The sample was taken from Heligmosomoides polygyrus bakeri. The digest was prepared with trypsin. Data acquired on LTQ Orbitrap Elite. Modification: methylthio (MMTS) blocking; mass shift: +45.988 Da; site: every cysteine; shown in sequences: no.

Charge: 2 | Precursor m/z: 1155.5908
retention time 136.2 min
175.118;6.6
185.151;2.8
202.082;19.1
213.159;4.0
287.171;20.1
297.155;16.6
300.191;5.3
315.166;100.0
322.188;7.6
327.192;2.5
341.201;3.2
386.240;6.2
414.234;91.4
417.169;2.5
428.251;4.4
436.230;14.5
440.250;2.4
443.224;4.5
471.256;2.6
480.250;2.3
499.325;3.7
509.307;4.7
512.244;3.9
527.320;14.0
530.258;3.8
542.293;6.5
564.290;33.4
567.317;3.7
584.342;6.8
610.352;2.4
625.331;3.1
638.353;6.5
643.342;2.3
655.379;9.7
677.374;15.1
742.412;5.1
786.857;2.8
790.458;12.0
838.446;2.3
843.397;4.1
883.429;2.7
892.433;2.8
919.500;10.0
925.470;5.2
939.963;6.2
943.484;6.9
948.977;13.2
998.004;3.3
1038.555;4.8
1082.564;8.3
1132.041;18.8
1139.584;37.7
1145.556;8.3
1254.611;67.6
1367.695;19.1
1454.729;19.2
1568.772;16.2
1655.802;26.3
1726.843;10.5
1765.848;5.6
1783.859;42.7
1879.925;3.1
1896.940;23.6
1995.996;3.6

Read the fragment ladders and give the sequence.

Precursor at m/z 1155.5908 and 2+, hence neutral mass 2309.167 Da.

y-ion ladder, read starting at the C-terminus, from H2O plus a proton (19.018):
y1 175.118: +156.100 = R
y2 322.188: +147.070 = F
y3 436.230: +114.042 = N
y4 564.290: +128.060 = Q
y5 677.374: +113.084 = L/I
y6 790.458: +113.084 = L/I
y7 919.500: +129.042 = E
y8 1082.564: +163.064 = Y
y9 1139.584: +57.020 = G
y10 1254.611: +115.027 = perhaps D
y11 1367.695: +113.084 = L/I
y12 1454.729: +87.034 = S
y13 1568.772: +114.043 = N
y14 1655.802: +87.030 = S
y15 1726.843: +71.041 = A
y16 1783.859: +57.016 = G
y17 1896.940: +113.081 = L/I
y18 1995.996: +99.056 = V
Whole peptide (MH+) minus the last y ion: 314.18 = a gap consistent with K + W

b ladder as read from the N-terminus, with a proton (1.007) as the base:
b2 202.082: +201.075 = a gap consistent with N + S
b3 315.166: +113.084 = L/I
b4 414.234: +99.068 = V
b5 527.320: +113.086 = L/I
b6 584.342: +57.022 = G
b7 655.379: +71.037 = A
b8 742.412: +87.033 = S
b10 943.484: +201.072 = a gap consistent with N + S

Reading, N- to C-terminus: [201.075]LVLGASNSL[115.027]GYELLQNFR (unresolved stretches are given as masses). L stands for leucine or isoleucine, which have the same mass.

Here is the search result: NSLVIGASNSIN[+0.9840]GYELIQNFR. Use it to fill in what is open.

NS weighs 201.075, for the gap of 201.075.
N[+0.9840] weighs 115.027, for the gap of 115.027.
Whole peptide: calculated 2309.165 Da, measured 2309.167.

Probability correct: 99%
Fragment matches: 175.118 is y1, 202.082 is b2, 213.159 is LV internal, 287.171 is a3, 297.155 is b3-H2O, 300.191 is SLV internal, 315.166 is b3, 322.188 is y2, 386.240 is a4, 414.234 is b4, 436.230 is y3, 499.325 is a5, 509.307 is b5-H2O, 527.320 is b5, 564.290 is y4, 567.317 is b6-NH3, 584.342 is b6, 638.353 is b7-NH3, 655.379 is b7, 677.374 is y5, 742.412 is b8, 790.458 is y6, 838.446 is b9-H2O, 883.429 is y16-H2O 2+, 892.433 is y16 2+, 919.500 is y7, 925.470 is b10-H2O, 939.963 is y17-H2O 2+, 943.484 is b10, 948.977 is y17 2+, 1038.555 is b11-H2O, 1082.564 is y8, 1139.584 is y9, 1254.611 is y10, 1367.695 is y11, 1454.729 is y12, 1568.772 is y13, 1655.802 is y14, 1726.843 is y15, 1765.848 is y16-H2O, 1783.859 is y16, 1879.925 is y17-NH3, 1896.940 is y17, 1995.996 is y18